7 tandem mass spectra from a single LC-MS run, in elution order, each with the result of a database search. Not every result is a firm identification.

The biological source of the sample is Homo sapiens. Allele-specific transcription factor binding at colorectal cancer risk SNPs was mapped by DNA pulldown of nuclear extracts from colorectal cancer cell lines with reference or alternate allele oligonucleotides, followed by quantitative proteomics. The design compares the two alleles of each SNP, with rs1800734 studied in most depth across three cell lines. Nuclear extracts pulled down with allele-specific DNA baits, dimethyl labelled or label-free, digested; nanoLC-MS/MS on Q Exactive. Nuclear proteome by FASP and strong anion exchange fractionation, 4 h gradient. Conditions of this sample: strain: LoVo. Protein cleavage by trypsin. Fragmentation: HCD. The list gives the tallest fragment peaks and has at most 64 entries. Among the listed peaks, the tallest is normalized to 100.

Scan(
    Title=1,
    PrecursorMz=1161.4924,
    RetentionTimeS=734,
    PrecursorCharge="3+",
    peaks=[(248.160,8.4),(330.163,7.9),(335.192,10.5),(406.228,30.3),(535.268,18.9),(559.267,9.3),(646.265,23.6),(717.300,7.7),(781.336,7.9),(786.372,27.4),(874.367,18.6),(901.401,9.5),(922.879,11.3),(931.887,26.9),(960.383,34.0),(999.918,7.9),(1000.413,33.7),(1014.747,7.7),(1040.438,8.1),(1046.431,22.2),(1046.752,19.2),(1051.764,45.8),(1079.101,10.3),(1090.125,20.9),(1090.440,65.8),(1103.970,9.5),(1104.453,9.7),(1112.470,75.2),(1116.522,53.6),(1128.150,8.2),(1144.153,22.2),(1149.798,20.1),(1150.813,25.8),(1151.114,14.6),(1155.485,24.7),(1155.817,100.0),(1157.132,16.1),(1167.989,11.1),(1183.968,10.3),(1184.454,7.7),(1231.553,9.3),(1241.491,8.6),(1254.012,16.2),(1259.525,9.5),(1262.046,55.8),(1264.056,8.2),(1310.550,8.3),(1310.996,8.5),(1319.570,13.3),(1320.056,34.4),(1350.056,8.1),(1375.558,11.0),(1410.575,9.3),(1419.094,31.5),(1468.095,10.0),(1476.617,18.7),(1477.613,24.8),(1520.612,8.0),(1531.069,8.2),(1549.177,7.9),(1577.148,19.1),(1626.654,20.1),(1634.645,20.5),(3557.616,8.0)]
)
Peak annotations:
y2 248.16
y3 335.19
y4 406.23
y5 535.27
y7 786.37
y8 901.40
y10 1116.52
y11 1231.55
y14(2+) 781.34
y16(2+) 874.37
y18(2+) 999.92
y20(2+) 1112.47
y23(2+) 1262.05
y24(2+) 1319.57
y26(2+) 1419.09
y27(2+) 1476.62
y30(2+) 1577.15
y30(3+) 1051.76
y31(2+) 1634.65
b3 330.16
b7 646.27
b8 717.30
b10 960.38
b13 1259.53
b23(2+) 1183.97
y17-NH3(2+) 922.88
y20-NH3(2+) 1103.97
y21-NH3(2+) 1167.99
y24-H2O(2+) 1310.55
y26-NH3(2+) 1410.58
y27-NH3(2+) 1468.10
b13-H2O 1241.49
p-H2O(3+) 1155.49
p-NH3(3+) 1155.82
Hits:
1. TLN[Deamidated]GGSDAQDGNQPQHNGESNEDSKDNHEASTK: near certain, 99%
Elemental formula: C135H208N46O63
Bond coverage: 19 of 32

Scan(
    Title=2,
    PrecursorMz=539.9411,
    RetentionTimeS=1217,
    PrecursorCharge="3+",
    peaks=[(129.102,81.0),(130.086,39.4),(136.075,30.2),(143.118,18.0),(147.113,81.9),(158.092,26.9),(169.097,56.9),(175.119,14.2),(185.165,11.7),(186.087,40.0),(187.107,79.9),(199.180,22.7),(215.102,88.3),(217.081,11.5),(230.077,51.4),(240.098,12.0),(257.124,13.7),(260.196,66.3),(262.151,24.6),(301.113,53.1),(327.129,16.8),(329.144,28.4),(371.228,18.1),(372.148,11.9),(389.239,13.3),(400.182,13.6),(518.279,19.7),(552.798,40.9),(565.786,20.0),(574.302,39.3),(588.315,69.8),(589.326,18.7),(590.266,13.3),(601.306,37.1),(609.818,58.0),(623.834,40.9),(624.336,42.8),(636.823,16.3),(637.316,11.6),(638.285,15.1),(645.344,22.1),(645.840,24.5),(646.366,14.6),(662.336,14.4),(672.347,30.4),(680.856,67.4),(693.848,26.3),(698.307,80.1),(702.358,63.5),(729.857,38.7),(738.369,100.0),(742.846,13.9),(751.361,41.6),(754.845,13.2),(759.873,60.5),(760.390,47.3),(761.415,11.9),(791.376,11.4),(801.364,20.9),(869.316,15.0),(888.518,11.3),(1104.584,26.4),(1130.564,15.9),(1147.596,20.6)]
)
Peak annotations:
y1 147.11
y2 260.20
y3 389.24
y4 518.28
y7 888.52
y9 1104.58
y9(2+) 552.80
y10(2+) 588.32
y11(2+) 623.83
y12(2+) 680.86
y13(2+) 738.37
b3 372.15
y1-H2O 129.10
y1-NH3 130.09
y3-H2O 371.23
y12-NH3(2+) 672.35
y13-NH3(2+) 729.86
b2-H2O 240.10
internal-NAA 257.12
internal-DNA 301.11
y11(2+)+i 624.34
Hits:
1. [Carbamyl]-VDNAASEKNKEELK: near certain, 99%
Elemental formula: C66H112N20O27
Bond coverage: 10 of 13

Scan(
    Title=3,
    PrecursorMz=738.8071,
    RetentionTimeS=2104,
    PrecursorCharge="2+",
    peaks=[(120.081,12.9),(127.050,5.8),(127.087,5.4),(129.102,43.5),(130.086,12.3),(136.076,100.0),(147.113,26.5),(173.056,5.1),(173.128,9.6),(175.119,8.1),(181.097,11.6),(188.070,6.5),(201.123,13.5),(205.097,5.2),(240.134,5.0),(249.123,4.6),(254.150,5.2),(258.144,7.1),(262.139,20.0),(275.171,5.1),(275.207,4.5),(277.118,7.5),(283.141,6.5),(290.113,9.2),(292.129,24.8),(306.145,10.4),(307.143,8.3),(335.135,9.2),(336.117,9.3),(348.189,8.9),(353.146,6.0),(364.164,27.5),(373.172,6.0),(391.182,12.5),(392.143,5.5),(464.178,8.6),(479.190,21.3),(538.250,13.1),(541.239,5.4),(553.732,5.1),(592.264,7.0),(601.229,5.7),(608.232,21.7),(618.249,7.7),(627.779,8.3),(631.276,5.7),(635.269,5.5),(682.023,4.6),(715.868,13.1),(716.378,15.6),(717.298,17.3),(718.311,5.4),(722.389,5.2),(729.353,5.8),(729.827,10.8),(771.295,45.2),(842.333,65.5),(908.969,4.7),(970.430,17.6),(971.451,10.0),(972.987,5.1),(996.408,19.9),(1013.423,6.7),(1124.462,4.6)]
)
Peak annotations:
y1 147.11
y2 307.14
y3 364.16
y4 479.19
y5 608.23
y6 771.30
y7 842.33
y8 970.43
y10(2+) 631.28
y1-H2O 129.10
y1-NH3 130.09
y2-NH3 290.11
y9-NH3(2+) 541.24
b5-NH3 618.25
internal-DG 173.06
internal-YQ 292.13
imm. Y 136.08
Hits:
1. [Carbamyl]-GDYQKAYEDGC[Carbamidomethyl]K: likely, 75%
2. GDYQK[Carbamyl]AYEDGC[Carbamidomethyl]K: long shot, 20%

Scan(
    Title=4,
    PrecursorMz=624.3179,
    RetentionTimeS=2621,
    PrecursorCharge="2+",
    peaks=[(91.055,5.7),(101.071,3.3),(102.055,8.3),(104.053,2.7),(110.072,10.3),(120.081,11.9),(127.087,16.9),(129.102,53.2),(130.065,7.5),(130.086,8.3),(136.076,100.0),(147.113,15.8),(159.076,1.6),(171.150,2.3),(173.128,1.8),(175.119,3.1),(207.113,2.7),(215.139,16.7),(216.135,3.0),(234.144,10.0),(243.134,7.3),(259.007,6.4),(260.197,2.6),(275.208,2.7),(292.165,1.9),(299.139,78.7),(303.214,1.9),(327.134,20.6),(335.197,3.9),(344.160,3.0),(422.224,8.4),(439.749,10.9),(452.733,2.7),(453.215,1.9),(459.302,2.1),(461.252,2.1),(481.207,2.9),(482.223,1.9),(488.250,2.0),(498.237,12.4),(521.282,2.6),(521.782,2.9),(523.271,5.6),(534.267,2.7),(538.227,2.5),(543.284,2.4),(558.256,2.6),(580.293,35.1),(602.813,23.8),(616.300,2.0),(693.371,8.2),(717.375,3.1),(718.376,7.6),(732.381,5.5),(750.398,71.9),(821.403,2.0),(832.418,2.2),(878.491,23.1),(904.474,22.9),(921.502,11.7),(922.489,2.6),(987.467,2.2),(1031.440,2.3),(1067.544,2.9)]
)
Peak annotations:
y1 147.11
y2 234.14
y4 422.22
y5 523.27
y6 580.29
y7 693.37
y8 750.40
y9 878.49
y9(2+) 439.75
y10(2+) 521.28
b3 498.24
y1-H2O 129.10
y1-NH3 130.09
y2-H2O 216.14
y8-H2O 732.38
b3-NH3 481.21
b4-NH3 538.23
internal-GT 159.08
internal-YK 292.17
imm. Y 136.08
y10(2+)+i 521.78
Hits:
1. [Carbamyl]-YYKGLGTSTSK: near certain, 99%
Elemental formula: C55H86N14O19
Bond coverage: 9 of 10

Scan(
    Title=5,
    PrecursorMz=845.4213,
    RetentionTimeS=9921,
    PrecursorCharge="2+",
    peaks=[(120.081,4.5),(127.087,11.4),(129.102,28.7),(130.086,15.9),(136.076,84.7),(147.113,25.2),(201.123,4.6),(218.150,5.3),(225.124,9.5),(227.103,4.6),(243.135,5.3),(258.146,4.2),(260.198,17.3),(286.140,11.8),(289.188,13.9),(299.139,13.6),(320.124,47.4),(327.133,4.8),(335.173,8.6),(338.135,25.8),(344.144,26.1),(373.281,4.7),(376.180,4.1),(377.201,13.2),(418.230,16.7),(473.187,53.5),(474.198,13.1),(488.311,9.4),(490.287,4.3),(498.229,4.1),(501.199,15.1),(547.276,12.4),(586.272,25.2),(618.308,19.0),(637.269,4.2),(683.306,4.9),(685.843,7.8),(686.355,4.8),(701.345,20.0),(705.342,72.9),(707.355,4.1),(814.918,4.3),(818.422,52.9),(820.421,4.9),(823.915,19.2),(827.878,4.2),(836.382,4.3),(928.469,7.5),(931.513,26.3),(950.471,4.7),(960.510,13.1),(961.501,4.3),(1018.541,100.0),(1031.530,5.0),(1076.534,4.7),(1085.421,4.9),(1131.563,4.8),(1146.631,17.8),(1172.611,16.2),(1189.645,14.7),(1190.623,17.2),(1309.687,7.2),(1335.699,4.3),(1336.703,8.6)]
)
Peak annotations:
y1 147.11
y2 218.15
y3 289.19
y4 418.23
y5 547.28
y6 618.31
y7 705.34
y8 818.42
y9 931.51
y10 1018.54
y11 1189.65
b3 338.14
b4 501.20
y1-H2O 129.10
y1-NH3 130.09
y2-NH3 201.12
y11-NH3 1172.61
b3-H2O 320.12
internal-YY-CO 299.14
internal-YY 327.13
internal-YK[Carbamyl] 335.17
imm. Y 136.08
Hits:
1. SSYYK[Carbamyl]SLLSAEEAAK: very likely, 90%
2. [Carbamyl]-SSYYKSLLSAEEAAK: long shot, 10%
Elemental formula: C74H116N18O27
Bond coverage: 12 of 14

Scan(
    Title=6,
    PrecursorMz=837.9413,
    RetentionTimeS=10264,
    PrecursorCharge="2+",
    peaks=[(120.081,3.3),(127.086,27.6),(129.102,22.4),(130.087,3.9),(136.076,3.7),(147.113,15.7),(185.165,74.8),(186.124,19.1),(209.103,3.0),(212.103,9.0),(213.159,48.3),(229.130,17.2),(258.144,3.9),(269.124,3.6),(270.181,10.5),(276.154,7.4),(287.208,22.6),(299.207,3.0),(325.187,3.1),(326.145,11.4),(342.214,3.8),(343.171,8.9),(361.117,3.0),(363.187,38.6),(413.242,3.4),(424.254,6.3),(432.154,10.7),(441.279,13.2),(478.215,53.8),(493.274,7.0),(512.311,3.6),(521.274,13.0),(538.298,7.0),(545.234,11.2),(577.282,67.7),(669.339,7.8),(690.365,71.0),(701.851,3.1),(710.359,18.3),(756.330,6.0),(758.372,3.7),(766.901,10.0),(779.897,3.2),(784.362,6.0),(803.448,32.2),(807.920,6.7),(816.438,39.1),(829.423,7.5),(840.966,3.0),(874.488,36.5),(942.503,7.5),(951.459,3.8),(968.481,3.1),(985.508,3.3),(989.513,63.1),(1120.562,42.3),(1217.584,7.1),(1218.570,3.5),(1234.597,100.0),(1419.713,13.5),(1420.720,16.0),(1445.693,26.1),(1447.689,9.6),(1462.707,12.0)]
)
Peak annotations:
y1 147.11
y2 276.15
y3 363.19
y4 478.22
y5 577.28
y6 690.37
y7 803.45
y8 874.49
y9 989.51
y10 1120.56
y11 1234.60
y13 1419.71
y13(2+) 710.36
y14(2+) 766.90
b4 441.28
b9 985.51
y1-H2O 129.10
y1-NH3 130.09
y2-H2O 258.14
y13-NH3(2+) 701.85
b4-NH3 424.25
b5-NH3 538.30
b6-NH3 669.34
b7-NH3 784.36
b9-NH3 968.48
p-NH3(2+) 829.42
internal-IV-CO 185.17
internal-GK 186.12
internal-IV 213.16
internal-LGK 299.21
internal-NMD 361.12
internal-NMDA 432.15
y13+i 1420.72
Hits:
1. [Carbamyl]-VLGKNMDAIIVDSEK: very likely, 95%
2. VLGK[Carbamyl]NMDAIIVDSEK: long shot, 5%
Elemental formula: C71H123N19O25S
Bond coverage: 13 of 14

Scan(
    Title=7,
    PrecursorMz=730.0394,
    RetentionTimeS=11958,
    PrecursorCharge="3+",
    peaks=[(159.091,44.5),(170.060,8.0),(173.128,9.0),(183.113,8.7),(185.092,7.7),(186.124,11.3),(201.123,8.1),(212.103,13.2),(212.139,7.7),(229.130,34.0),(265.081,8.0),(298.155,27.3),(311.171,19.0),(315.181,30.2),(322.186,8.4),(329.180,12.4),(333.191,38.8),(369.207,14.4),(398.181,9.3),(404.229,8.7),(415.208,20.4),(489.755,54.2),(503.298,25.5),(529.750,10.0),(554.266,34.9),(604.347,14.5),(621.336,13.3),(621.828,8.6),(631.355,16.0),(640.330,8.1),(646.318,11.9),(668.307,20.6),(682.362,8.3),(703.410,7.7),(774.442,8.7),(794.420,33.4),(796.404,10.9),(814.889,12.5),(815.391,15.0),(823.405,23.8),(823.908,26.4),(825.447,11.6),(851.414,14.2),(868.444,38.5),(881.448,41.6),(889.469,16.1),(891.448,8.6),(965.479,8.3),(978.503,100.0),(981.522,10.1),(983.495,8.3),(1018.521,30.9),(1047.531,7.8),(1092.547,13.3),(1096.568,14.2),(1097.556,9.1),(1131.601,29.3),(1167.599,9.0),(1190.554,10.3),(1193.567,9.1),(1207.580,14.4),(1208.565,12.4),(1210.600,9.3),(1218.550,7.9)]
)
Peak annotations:
y2 333.19
y4 503.30
y5 631.36
y6 794.42
y7 881.45
y8 978.50
y8(2+) 489.76
y9 1092.55
y10 1207.58
y14(2+) 823.41
b2 229.13
b3 415.21
b6(2+) 369.21
b7 868.44
b8 981.52
b9 1096.57
b10 1210.60
y2-H2O 315.18
y10-NH3 1190.55
y14-NH3(2+) 814.89
b2-NH3 212.10
b3-NH3 398.18
b7-NH3 851.41
b10-NH3 1193.57
internal-PS 185.09
internal-PPMID 554.27
internal-PSYQGI 646.32
internal-PPMIDN 668.31
imm. W 159.09
y14-NH3(2+)+i 815.39
y14(2+)+i 823.91
Hits:
1. [Carbamyl]-GKWKPPMIDNPSYQGIWK: near certain, 99%
Elemental formula: C102H150N26O26S
Bond coverage: 13 of 17
Probable second peptide in the scan: VTQIEDAVSLWAK (2+), giving b2 201.12, b3 329.18, y3 404.23, y5 604.35, y6 703.41, y9 1018.52, y10 1131.60